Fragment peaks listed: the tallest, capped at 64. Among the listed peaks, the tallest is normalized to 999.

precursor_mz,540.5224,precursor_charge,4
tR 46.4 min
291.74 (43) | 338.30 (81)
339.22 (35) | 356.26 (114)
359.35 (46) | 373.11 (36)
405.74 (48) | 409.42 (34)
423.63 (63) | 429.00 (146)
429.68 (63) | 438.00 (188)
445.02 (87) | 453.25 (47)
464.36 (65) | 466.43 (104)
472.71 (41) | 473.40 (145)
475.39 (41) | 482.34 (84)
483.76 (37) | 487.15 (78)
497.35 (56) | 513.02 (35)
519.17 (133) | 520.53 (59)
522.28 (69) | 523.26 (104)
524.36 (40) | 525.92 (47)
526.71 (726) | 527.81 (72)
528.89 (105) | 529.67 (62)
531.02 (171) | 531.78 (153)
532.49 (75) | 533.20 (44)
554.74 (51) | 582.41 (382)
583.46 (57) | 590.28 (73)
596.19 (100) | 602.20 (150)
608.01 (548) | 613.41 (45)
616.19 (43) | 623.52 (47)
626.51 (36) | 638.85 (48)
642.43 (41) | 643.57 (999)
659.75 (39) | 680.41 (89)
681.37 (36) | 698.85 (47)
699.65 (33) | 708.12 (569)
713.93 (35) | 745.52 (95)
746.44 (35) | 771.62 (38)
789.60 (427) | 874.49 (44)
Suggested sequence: KNLPEYEAYYAGLNEEKK - 99%
Mods: none; Backbone bonds with an ion: 7 of 17; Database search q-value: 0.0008; Observed mass: 2158.060 Da
Explained peaks: 445.02 (y8²⁺), 608.01 (y10²⁺ +YY), 643.57 (y11²⁺ +A), 708.12 (y12²⁺ +E), 789.60 (y13²⁺ +Y), 602.20 (y15³⁺ +PE), 356.26 (b3 +KNL), 453.25 (b4 +P), 582.41 (b5 +E), 745.52 (b6 +Y), 874.49 (b7 +E), 438.00 (b7²⁺), 473.40 (b8²⁺ +A), 338.30 (b3-H2O), 526.71 (y9²⁺ or y13³⁺), 583.46 (b5+i), 746.44 (b6+i)

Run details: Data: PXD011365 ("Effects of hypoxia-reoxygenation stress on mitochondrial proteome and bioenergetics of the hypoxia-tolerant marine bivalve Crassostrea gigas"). The origin of the sample is Magallana gigas. Sample details: material: gill mitochondria. The digesting enzyme was trypsin. Spectra were acquired by CID fragmentation. The fragment scans are low resolution (about ±0.5 m/z).